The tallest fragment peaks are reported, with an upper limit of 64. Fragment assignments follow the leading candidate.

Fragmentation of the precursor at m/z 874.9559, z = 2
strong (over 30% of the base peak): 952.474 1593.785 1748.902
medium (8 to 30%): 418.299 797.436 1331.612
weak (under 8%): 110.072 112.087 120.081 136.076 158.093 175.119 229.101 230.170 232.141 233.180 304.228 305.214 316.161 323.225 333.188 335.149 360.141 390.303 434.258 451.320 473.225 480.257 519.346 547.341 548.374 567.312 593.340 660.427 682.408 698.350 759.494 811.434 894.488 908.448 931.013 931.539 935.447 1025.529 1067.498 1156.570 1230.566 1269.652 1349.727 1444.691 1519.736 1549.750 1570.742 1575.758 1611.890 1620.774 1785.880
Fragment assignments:
m/z 112.087: immonium R-17
m/z 120.081: immonium F
m/z 136.076: immonium Y
m/z 158.093: y1-17
m/z 175.119: y1
m/z 229.101: internal PM
m/z 232.141: y2
m/z 305.214: cleaved tag
m/z 316.161: y3-17
m/z 333.188: y3
m/z 360.141: internal PMM
m/z 390.303: a1
m/z 418.299: b1
m/z 473.225: internal PMML
m/z 480.257: y4
m/z 519.346: b2
m/z 593.340: y5
m/z 682.408: b3
m/z 797.436: b4
m/z 894.488: b5
m/z 935.447: y8-17
m/z 952.474: y8
m/z 1025.529: b6
m/z 1067.498: y9
m/z 1156.570: b7
m/z 1230.566: y10
m/z 1269.652: b8
m/z 1331.612: y11
m/z 1748.902: parent
Putative peptide: (tmtpro)-ITYDPMMLFTGR
Confidence in the match: almost certain, 99%
Modified residues: a TMTpro tag on the N-terminus; Chemical formula: C73[13C]7H126N16[15N]2O21S2; Calculated mass: 1747.8962 Da; Precursor error: +0.6 ppm; Intensity explained: 67%; Cleavages seen: 11 of 11; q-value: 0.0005; Source protein: alcohol dehydrogenase (LOC103066232, A0A9F2R4K7); Location: 302-313; Order taken from the database: none

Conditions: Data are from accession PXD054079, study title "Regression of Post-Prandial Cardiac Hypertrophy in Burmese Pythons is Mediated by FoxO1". The origin of the sample is Python bivittatus. Experimental condition: material: heart ventricle tissue; mixed: pooled feeding timepoints (TMT multiplex). Proteins were subjected to digestion with trypsin. MS used: Q Exactive HF-X. These are deconvoluted peaks, so an ion of higher charge, the precursor included, can appear at its 1+ m/z.